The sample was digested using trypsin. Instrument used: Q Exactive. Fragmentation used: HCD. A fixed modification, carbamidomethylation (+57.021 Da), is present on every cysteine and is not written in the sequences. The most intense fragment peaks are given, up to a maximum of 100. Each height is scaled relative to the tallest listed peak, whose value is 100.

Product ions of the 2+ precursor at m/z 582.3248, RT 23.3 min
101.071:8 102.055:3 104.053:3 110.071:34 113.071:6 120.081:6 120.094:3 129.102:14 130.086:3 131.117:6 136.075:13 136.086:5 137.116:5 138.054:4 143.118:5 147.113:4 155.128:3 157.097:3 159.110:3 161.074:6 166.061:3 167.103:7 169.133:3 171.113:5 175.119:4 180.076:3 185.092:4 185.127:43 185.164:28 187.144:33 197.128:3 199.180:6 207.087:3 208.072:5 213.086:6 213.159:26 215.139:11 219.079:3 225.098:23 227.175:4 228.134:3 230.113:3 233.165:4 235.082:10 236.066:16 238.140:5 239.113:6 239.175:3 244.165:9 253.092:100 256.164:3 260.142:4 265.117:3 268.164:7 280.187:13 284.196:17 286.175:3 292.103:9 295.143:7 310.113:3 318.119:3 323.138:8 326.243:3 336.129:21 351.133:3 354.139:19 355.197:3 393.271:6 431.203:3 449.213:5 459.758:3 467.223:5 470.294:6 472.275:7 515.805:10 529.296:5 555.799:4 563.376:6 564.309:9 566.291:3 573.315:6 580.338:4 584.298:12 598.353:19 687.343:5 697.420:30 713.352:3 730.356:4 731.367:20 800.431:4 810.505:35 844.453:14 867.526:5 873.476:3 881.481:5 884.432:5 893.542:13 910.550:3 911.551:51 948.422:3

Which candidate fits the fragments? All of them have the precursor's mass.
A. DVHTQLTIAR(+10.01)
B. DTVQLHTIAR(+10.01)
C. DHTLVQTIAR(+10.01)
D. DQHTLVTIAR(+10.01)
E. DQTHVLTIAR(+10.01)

Best fit: C

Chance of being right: 99%
Interpreted peaks: 253.092 b2 | 911.551 y8 | 185.127 y1 | 810.505 y7 | 110.071 immonium H | 187.144 int TL-CO | 697.420 y6 | 185.164 int LV-CO | 213.159 int LV | 225.098 a2 | 336.129 b3-H2O | 354.139 b3 | 598.353 y5 | 893.542 y8-H2O | 215.139 int TL | 235.082 b2-H2O | 515.805 y9-H2O^2 | 101.071 immonium Q | 268.164 int TIA-H2O | 239.113 int HT | 470.294 y4 | 573.315 parent-H2O^2 | 449.213 b4-H2O | 467.223 b4 | 580.338 y5-H2O | 230.113 int QT | 197.128 int TL-H2O | 256.164 y2 | 566.291 b5 | 286.175 int TIA | 228.134 int VQ